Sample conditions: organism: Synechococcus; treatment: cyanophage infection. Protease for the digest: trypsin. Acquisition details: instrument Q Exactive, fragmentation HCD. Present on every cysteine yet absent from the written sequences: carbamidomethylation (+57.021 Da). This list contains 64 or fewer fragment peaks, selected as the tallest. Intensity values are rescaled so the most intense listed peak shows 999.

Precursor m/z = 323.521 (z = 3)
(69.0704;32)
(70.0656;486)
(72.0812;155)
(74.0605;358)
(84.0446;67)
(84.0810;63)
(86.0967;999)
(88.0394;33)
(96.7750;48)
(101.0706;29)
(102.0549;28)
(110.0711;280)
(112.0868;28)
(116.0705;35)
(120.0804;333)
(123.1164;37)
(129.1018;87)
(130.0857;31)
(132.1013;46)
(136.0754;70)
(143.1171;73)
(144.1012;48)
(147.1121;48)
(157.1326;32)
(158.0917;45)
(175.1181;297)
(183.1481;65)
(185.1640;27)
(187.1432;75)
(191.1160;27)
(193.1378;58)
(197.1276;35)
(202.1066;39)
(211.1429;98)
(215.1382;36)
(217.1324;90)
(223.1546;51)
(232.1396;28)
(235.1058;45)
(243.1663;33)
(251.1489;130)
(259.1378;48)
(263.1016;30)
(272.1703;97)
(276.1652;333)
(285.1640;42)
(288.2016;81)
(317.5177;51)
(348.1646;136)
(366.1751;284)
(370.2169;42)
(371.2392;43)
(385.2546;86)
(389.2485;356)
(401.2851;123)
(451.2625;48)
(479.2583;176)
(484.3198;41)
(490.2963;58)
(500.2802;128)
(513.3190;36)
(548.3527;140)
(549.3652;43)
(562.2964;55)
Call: HLDLTLTR (confident)
PTMs: none
Elemental formula: C42H73N13O13
Calculated monoisotopic mass: 967.5451 Da
Intensity explained: 56%
Bond coverage: 6 of 7
Matched peaks: 74.06 imm T | 86.10 imm L/I | 88.04 imm D | 110.07 imm H | 112.09 imm R-NH3 | 158.09 y1-NH3 | 175.12 y1 | 187.14 int. LT-CO | 197.13 int. LT-H2O | 215.14 int. LT | 223.15 a2 | 251.15 b2 | 259.14 y2-NH3 | 276.17 y2 | 317.52 precursor-H2O 3+ | 348.16 b3-H2O | 366.18 b3 | 371.24 y3-H2O | 389.25 y3 | 451.26 a4 | 479.26 b4 | 490.30 y4 | 562.30 b5-H2O